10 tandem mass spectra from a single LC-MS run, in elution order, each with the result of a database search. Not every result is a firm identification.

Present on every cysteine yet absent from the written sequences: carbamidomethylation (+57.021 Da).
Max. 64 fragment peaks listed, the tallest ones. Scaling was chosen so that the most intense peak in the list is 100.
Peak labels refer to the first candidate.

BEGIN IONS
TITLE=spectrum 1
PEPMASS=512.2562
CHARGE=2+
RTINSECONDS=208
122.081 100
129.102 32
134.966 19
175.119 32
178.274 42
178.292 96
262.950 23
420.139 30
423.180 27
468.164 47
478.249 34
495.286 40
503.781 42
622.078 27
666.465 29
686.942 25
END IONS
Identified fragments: nothing assigned
Call: not identified
Neutral mass: 1022.498 Da

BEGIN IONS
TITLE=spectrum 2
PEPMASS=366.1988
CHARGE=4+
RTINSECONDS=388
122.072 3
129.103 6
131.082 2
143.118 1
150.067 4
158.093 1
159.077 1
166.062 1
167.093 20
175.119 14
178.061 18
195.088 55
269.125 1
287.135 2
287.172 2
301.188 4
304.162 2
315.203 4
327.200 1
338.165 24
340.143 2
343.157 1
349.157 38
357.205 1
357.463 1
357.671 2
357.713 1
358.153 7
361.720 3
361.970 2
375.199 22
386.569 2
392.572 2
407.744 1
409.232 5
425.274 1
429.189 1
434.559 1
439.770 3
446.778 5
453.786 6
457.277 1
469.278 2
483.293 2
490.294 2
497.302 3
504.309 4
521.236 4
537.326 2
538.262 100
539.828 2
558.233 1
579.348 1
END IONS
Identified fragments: nothing assigned
Call: no peptide assigned
Neutral mass: 1460.766 Da

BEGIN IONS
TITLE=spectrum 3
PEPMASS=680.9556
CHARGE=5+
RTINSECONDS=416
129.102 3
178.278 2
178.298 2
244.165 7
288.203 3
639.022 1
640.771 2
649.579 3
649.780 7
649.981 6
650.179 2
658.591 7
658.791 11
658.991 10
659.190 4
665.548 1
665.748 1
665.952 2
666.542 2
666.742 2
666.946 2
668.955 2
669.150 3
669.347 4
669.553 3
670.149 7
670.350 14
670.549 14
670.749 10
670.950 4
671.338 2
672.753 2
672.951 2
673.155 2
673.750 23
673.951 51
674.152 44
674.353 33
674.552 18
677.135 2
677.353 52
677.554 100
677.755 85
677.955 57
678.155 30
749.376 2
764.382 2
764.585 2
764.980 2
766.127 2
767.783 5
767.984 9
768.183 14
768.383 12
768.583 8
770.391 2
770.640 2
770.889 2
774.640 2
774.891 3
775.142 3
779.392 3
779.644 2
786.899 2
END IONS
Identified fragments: nothing assigned
Call: no reliable match
Neutral mass: 3399.742 Da

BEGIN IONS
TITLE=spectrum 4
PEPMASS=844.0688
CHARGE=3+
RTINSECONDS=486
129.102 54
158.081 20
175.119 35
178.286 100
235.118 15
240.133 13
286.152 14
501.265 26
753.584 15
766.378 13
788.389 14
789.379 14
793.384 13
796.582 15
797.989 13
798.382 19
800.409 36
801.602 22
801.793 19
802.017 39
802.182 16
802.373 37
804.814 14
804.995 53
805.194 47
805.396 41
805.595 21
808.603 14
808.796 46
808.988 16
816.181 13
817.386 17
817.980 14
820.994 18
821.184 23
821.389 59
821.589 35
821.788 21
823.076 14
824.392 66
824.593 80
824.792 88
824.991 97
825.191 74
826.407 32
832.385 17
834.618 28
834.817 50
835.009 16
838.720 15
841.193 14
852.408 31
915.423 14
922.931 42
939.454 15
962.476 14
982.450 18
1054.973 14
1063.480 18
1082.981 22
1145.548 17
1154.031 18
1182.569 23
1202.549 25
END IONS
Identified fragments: nothing assigned
Call: no confident match
Neutral mass: 2529.185 Da

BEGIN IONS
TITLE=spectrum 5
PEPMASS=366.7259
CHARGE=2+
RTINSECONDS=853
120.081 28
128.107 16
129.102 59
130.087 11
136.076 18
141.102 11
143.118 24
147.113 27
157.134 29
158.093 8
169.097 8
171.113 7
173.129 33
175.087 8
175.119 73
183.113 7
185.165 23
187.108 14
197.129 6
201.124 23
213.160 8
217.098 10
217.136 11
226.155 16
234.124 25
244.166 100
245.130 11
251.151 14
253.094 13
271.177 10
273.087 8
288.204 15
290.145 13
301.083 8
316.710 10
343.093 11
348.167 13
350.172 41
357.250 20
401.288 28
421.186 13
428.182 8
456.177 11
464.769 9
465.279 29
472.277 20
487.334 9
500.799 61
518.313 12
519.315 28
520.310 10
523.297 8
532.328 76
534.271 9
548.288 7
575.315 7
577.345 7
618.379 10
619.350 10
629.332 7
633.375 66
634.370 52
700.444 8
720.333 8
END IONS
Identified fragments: nothing assigned
Call: not identified
Neutral mass: 731.437 Da

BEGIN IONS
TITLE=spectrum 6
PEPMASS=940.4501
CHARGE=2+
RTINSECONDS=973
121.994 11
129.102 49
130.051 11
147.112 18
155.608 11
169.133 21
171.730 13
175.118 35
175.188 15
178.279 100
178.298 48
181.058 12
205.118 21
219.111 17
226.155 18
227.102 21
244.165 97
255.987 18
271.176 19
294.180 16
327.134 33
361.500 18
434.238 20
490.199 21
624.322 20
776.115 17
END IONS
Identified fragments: nothing assigned
Call: unassigned
Neutral mass: 1878.886 Da

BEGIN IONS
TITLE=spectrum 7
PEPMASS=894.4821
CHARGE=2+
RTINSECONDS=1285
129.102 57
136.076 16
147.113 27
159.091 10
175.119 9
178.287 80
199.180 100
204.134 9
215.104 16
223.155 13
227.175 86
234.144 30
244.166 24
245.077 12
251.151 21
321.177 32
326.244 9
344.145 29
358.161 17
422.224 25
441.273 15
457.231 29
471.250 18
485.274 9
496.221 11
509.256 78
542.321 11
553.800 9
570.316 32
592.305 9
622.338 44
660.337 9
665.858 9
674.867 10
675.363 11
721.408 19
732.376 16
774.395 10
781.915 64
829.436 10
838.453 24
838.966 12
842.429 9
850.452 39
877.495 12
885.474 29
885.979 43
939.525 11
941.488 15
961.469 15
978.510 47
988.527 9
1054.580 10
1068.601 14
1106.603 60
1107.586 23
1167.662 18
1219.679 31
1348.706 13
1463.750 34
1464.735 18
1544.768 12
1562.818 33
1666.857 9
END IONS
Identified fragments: nothing assigned
Call: unknown
Neutral mass: 1786.950 Da
Some peaks fit a peptide that may have been co-isolated: IIVDELKQEVISTSSK (2+), giving y1 147.113, b2 227.175, y2 234.144, y3 321.177, b3 326.244, y4 422.224, b4 441.273, y5 509.256, b5 570.316, y6 622.338, y7 721.408, y8 850.452, y9 978.510, y10 1106.603, b10 1167.662, y13 1463.750, y14 1562.818

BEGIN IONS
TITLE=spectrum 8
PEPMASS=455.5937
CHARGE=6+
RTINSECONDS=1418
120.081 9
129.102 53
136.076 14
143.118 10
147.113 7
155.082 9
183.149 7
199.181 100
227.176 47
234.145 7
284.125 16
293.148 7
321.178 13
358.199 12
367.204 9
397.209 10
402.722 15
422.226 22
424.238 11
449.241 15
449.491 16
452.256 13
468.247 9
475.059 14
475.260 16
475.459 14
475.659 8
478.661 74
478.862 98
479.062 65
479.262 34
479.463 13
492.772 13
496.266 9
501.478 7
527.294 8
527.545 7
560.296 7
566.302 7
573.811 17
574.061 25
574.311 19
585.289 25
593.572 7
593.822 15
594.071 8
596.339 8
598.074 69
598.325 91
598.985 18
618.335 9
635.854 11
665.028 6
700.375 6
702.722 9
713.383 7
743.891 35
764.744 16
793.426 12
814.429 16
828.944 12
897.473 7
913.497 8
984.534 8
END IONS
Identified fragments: nothing assigned
Call: none found
Neutral mass: 2727.519 Da

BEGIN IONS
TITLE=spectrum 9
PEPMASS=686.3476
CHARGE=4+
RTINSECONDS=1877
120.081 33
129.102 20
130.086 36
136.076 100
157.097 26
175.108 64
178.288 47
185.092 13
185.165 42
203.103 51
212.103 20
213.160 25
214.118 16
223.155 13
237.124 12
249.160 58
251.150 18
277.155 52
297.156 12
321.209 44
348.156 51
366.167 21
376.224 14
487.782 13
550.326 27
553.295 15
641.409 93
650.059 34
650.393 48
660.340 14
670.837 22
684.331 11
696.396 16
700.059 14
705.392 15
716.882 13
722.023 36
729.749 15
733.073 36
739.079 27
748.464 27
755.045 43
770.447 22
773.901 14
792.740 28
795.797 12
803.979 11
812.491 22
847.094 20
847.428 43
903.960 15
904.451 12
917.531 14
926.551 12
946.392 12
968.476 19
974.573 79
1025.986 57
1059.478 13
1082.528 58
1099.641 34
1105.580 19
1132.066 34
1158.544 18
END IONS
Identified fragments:
- y5, 641.409
- y5++, 321.209
- y6 +E, 770.447
- y9 +MGF, 1105.580
- y9++, 553.295
- y15++, 903.960
- y16++ +E, 968.476
- y17++ +D, 1025.986
- y17+++, 684.331
- y18++ +L, 1082.528
- y18+++, 722.023
- y19++ +V, 1132.066
- y19+++, 755.045
- y20+++ +L, 792.740
- y21+++ +Y, 847.094
- b2 +TT, 203.103
- b3 +Y, 366.167
- y1-H2O, 129.102
- y1-NH3, 130.086
- b2-H2O, 185.092
- b3-H2O, 348.156
- a2, 175.108
- internal LV-CO, 185.165
- internal LV, 213.160
- internal YL-CO, 249.160
- internal YL, 277.155
- internal YLV, 376.224
- imm. F, 120.081
- imm. Y, 136.076
- y21+++ M+1, 847.428
Call: TTYLVLDEADRMLDMGFEPQIRK picked at isotope +1 (90%)
Mods: none; Formula: C120H193N31O38S2; Neutral mass: 2741.361 Da (M+1 peak); Order not shown by the fragments: A9-D14, M15-F17, P19-K23

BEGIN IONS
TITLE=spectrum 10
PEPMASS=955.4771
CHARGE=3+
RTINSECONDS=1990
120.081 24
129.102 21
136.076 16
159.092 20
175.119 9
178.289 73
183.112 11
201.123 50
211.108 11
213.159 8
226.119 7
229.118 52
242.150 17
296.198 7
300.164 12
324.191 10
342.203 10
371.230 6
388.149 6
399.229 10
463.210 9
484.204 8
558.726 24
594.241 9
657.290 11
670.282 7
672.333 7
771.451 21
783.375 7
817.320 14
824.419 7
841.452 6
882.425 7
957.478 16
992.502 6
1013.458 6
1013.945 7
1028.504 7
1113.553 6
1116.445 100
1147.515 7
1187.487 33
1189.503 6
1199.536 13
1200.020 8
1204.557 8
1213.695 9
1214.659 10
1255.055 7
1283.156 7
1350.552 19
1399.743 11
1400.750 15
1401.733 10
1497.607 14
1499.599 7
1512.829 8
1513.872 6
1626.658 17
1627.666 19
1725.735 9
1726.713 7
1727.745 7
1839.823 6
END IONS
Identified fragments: nothing assigned
Call: unassigned
Neutral mass: 2863.409 Da

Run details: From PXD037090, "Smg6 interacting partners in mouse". organism=Mus musculus. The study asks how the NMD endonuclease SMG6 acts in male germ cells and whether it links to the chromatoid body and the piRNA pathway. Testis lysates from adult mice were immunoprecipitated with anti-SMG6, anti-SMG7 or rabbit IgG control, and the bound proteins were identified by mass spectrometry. Sample details: material: chromatoid body from testis; genotype: control (Smg6 floxed, Ngn3-Cre negative); extract: DDX4 immunoprecipitation (chromatoid body isolation). For digestion, trypsin was used. The spectra come from LTQ Orbitrap Elite, and fragmentation was by HCD.